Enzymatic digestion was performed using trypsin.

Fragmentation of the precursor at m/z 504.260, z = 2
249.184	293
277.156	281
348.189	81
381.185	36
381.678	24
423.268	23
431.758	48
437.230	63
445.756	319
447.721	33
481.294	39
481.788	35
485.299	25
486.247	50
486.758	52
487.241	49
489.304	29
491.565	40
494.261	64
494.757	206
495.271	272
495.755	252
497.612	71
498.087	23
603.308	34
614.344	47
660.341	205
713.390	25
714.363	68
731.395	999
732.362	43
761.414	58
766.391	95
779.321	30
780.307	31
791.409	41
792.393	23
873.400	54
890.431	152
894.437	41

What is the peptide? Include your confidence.
LYAGNKNEV
Conf.: high, 99%
Could also be: none found

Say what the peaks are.
277.156 is b2+, 348.189 is b3+, 447.721 is y8++, 495.271 is precursor-H2O++, 495.755 is precursor-NH3++, 603.308 is y5+, 660.341 is y6+, 713.390 is y7-H2O+, 714.363 is y7-NH3+, 731.395 is y7+, 761.414 is b7+, 873.400 is b8-NH3+, 890.431 is b8+, 894.437 is y8+